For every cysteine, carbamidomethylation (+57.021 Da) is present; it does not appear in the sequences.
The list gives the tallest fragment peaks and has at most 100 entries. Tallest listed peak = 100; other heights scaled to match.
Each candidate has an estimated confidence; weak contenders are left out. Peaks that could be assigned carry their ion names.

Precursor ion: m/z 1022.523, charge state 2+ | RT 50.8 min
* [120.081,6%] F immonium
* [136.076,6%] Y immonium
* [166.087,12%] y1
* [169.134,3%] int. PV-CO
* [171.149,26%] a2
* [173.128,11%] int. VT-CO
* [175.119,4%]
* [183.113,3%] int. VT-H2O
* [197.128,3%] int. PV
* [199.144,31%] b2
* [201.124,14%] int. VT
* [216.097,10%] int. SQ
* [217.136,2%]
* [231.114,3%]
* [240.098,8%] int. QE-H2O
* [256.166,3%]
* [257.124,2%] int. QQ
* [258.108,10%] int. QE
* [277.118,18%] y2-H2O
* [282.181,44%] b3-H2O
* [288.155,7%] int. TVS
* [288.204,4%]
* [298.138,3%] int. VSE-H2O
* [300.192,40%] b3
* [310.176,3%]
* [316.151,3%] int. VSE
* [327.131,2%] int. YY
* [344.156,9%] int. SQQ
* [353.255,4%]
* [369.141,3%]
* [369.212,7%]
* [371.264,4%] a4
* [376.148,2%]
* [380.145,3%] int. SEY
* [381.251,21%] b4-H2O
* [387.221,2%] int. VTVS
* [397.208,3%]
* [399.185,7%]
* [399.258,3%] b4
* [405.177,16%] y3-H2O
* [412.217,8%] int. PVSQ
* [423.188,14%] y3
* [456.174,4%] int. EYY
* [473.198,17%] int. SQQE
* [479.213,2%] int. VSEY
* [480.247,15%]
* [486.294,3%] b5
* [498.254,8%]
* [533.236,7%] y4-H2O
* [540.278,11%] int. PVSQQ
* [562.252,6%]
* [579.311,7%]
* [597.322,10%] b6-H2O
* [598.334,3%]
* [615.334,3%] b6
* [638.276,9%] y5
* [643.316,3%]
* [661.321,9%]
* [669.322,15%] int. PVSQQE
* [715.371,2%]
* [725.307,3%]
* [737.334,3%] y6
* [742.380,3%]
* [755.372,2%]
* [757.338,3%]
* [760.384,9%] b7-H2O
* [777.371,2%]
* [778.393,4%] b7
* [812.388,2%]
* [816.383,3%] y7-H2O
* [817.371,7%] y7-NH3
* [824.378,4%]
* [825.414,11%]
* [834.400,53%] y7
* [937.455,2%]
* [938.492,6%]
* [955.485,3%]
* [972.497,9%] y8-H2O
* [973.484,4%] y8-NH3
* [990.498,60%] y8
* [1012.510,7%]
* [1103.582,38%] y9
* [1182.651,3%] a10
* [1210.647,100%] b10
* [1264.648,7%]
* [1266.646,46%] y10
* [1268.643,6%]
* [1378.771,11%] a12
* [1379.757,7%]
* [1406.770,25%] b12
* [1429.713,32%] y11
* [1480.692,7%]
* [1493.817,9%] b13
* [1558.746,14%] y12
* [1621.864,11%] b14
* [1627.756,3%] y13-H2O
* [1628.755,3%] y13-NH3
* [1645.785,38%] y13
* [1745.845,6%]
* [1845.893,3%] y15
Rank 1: VVTVSEYYLRPVSQQEF - 0.99
Modifications: none
Explained intensity: 83%
Precursor neutral mass: 2043.031 Da
Order taken from the database: Q15-E16

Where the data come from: Sample source (organism): Homo sapiens. The fragmentation method was HCD.